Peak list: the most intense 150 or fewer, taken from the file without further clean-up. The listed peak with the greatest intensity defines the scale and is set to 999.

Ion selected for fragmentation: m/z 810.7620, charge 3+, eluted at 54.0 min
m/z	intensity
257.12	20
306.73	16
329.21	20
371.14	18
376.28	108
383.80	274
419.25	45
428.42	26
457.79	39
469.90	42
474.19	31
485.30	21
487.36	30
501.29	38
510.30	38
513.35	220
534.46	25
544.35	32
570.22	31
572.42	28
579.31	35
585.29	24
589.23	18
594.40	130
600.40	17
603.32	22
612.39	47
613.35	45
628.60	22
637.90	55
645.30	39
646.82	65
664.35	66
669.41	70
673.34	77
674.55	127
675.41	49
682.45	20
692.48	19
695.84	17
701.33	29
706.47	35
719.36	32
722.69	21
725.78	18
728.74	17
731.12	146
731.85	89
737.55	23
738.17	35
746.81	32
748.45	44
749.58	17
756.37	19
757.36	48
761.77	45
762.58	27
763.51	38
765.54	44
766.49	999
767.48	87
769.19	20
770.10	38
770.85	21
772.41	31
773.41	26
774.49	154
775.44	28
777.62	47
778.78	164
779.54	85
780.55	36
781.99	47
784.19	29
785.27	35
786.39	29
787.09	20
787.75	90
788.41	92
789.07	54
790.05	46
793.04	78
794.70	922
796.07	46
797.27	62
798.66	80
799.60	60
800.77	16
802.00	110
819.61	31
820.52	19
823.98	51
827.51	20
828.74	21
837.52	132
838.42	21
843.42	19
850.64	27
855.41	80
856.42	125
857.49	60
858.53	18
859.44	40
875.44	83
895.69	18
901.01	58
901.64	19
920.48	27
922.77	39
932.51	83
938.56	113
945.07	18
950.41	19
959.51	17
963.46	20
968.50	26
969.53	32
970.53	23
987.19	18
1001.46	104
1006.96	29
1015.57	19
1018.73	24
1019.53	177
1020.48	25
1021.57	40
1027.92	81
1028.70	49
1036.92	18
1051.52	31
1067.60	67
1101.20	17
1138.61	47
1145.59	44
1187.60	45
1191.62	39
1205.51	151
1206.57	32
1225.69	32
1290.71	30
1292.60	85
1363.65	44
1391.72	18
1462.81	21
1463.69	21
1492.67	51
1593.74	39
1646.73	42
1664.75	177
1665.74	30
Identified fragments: 329.21 -> b1; 376.28 -> y1; 383.80 -> y5^2+; 513.35 -> y2; 544.35 -> b3; 594.40 -> y3-18 or b9-18^2+; 603.32 -> b9^2+; 612.39 -> y3; 645.30 -> b4; 646.82 -> b10^2+; 669.41 -> y4; 706.47 -> y11^2+; 748.45 -> y5-18; 749.58 -> y5-18 isotope; 757.36 -> b5-17; 766.49 -> y5; 767.48 -> y5 isotope; 774.49 -> b5; 775.44 -> b5 isotope; 778.78 -> y13^2+; 788.41 -> b13-18^2+; 837.52 -> y6; 838.42 -> y6 isotope; 875.44 -> b6; 932.51 -> b7; 938.56 -> y7; 1001.46 -> b8-18; 1019.53 -> b8; 1020.48 -> b8 isotope; 1027.92 -> b18^2+; 1051.52 -> y18^2+; 1067.60 -> y8; 1138.61 -> y9; 1187.60 -> b9-18; 1205.51 -> b9; 1206.57 -> b9 isotope; 1225.69 -> y10; 1292.60 -> b10; 1363.65 -> b11; 1492.67 -> b12; 1593.74 -> b13; 1664.75 -> b14; 1665.74 -> b14 isotope
Match: [TMT6plex]-VSQTETGSWSAETAPGVHK[TMT6plex]
Probability correct: 99%
PTMs: a TMT 6/10/11-plex tag on the N-terminus and a TMT 6/10/11-plex tag on K19; Chemical formula: C100[13C]8H170N26[15N]2O35; Precursor error: +2.0 ppm; Explained intensity: 47%; Bond coverage: 17 of 18; Taxon: Homo sapiens; Residues whose order the peaks leave open: S2-Q3

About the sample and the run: Organism: Homo sapiens. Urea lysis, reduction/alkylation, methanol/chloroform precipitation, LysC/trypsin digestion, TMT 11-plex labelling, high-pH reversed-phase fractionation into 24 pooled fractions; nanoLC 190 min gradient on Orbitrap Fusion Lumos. Recorded for this sample: run type: fraction series; strain: Jurkat; material: cells; health: T-cell acute lymphoblastic leukemia cell line; time: 4 hours; tmt channels: vehicle (DMSO) x3, ALV1 1 µM, ALV2 1 µM; fraction: 4. The sample was digested using trypsin. Recorded with CID fragmentation (instrument: Orbitrap Fusion Lumos). Expect fragment mass errors of up to 0.5 m/z.